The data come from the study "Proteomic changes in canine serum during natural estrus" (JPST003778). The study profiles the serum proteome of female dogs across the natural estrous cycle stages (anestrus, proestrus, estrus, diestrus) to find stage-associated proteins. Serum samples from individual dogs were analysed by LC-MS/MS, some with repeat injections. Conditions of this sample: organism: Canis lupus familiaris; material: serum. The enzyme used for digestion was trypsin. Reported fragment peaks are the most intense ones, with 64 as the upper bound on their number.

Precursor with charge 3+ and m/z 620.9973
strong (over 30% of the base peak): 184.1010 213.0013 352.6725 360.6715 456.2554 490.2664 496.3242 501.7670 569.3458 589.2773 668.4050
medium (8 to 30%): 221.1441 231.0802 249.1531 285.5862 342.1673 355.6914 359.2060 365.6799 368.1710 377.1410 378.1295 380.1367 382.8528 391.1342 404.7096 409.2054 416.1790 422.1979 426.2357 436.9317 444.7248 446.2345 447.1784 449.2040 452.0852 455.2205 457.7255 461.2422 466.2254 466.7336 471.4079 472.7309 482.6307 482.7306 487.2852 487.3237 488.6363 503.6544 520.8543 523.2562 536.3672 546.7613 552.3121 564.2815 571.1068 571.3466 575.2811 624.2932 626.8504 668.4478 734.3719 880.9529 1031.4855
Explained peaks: 359.21 -> y3 | 360.67 -> b7^2+ | 409.21 -> b8^2+ | 455.22 -> b5 | 456.26 -> y4 | 466.23 -> b9^2+ | 552.31 -> y5-NH3 | 569.35 -> y5 | 668.41 -> y6
Proposed peptide: TPGQAHQPNVYVLPPSR, probability 98%
Chemical formula: C83H129N25O24
Calculated mass: 1859.9642 Da
Cleavages seen: 8 of 16
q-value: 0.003
Order taken from the database: T1-A5, H6-Q7, V10-Y11, P15-R17